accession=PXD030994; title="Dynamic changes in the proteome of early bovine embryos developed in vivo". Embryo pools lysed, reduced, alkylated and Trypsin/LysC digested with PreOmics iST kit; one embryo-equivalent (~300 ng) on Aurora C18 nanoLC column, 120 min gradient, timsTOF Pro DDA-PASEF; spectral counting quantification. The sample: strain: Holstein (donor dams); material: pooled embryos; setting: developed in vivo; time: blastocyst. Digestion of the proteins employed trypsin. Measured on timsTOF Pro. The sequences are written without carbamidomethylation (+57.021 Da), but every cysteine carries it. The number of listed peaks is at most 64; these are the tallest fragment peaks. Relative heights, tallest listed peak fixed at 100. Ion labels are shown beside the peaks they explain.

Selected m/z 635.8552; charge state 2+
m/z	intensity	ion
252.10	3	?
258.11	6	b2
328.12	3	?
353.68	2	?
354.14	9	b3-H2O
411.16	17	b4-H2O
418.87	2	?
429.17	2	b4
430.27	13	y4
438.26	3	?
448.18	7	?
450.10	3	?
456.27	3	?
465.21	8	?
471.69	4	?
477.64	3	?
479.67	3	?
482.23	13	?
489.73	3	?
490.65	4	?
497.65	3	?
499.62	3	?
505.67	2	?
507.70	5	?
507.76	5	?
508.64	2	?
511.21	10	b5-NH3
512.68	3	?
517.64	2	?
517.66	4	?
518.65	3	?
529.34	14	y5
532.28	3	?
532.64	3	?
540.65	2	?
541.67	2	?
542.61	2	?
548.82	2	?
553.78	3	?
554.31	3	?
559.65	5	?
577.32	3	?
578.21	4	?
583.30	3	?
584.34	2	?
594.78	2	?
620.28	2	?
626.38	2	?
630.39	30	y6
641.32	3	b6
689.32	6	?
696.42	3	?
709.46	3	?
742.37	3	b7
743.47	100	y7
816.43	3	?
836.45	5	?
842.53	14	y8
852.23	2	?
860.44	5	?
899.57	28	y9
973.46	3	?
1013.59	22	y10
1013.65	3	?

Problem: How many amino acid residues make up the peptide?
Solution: A total of 12 residues.

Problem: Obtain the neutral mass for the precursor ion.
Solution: M = (m/z − 1.00728) × 2 = 1269.696 Da.

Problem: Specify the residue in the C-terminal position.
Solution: That is arginine (R).

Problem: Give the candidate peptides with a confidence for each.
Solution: EQNGVLTVAALR, probability 0.99

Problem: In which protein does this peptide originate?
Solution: ubiquitinyl hydrolase 1 (OTUD6B, A0AAA9TEN1), residues 169 to 180.

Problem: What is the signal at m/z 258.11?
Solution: m/z 258.11 represents b2, namely the first 2 residues (EQ), charge 1+.

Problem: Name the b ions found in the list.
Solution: b2, b4, b6 and b7.